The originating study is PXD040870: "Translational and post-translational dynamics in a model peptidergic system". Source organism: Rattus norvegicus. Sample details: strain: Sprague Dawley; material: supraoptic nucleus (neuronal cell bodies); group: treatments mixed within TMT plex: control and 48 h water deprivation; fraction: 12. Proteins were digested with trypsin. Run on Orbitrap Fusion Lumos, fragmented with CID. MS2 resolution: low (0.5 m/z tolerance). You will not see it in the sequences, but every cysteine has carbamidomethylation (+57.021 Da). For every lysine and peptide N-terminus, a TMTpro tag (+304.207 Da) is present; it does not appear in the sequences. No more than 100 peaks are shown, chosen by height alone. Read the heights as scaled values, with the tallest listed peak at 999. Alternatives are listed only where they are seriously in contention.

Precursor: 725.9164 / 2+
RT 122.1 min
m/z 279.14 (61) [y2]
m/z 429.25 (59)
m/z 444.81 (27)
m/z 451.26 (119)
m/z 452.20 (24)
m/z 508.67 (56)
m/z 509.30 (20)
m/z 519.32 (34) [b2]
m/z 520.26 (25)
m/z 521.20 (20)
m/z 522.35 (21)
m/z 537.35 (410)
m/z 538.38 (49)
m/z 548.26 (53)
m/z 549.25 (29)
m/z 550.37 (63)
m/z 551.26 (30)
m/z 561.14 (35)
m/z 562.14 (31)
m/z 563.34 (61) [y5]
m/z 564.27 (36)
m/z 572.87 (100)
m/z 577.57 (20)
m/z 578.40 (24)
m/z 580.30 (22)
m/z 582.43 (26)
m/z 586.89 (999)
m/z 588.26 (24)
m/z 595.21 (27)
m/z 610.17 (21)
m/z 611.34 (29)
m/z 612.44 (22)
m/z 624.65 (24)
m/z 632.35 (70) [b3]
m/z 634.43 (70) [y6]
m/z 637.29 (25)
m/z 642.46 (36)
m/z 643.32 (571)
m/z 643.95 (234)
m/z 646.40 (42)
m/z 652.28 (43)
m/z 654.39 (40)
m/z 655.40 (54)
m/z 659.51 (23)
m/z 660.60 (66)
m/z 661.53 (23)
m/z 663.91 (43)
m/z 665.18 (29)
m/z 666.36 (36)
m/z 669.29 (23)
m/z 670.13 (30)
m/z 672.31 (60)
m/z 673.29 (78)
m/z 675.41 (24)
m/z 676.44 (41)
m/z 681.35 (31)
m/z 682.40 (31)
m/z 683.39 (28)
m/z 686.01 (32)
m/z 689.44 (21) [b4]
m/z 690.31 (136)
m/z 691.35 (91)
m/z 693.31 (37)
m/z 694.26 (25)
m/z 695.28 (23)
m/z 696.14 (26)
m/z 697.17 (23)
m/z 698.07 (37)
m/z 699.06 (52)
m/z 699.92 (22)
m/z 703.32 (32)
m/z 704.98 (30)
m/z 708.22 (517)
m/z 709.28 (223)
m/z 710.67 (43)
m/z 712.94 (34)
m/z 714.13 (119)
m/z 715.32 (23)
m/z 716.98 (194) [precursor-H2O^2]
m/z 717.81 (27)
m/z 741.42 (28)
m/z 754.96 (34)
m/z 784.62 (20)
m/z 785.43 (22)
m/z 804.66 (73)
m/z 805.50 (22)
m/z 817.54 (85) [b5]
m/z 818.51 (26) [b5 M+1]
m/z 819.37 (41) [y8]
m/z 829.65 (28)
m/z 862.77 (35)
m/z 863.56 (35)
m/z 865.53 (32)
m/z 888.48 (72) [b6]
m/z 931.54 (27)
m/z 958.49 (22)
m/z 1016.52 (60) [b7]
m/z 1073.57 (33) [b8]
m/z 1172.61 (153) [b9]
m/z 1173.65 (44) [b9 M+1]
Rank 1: DVLGQAQGVLF (prob. 0.90)
Error: +2.1 ppm
Share of listed intensity explained: 15%
Backbone bonds with an ion: 8 of 10
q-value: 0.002
Measured neutral mass: 1449.818 Da